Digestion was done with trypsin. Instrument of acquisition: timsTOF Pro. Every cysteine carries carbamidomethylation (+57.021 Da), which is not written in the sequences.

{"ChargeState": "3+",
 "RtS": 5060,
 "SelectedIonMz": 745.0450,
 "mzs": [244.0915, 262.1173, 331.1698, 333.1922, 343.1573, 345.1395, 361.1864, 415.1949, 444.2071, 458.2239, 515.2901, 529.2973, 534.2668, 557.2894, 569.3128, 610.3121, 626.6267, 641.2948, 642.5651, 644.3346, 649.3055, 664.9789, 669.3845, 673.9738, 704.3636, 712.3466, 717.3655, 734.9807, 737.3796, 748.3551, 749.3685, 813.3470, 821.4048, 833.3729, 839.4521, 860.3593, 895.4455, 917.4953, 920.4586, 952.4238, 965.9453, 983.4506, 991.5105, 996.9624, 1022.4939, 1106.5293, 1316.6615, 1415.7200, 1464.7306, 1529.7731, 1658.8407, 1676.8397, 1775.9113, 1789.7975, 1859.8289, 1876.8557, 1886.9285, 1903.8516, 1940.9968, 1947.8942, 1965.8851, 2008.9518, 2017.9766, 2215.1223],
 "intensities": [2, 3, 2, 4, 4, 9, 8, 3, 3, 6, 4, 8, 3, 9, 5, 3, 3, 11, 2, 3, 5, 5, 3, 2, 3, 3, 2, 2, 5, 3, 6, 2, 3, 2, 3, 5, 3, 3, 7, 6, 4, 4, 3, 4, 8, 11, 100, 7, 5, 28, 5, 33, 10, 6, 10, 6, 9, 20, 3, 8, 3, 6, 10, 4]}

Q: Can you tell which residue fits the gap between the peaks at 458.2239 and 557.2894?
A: The separation is 99.0655, consistent with valine (V) at residue mass 99.0684.

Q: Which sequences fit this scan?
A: LTDQVFGGVPLDAHDVFQFK (confidence 99%)

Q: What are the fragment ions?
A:
m/z 244.0915: internal-DQ
m/z 262.1173: internal-FGG
m/z 345.1395: internal-TDQ
m/z 361.1864: internal-VFGG
m/z 444.2071: internal-TDQV
m/z 458.2239: b4
m/z 529.2973: a5
m/z 534.2668: internal-PLDAH
m/z 557.2894: b5
m/z 569.3128: y4
m/z 610.3121: y10 2+
m/z 704.3636: b6
m/z 717.3655: b14-NH3 2+
m/z 920.4586: y7
m/z 991.5105: y8
m/z 1106.5293: y9
m/z 1316.6615: y11
m/z 1415.7200: y12
m/z 1529.7731: y14
m/z 1658.8407: y15-H2O
m/z 1676.8397: y15
m/z 1775.9113: y16
m/z 1886.9285: y17-NH3

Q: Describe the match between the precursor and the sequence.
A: The mass error is -3.7 ppm, as the calculated m/z is 745.0478.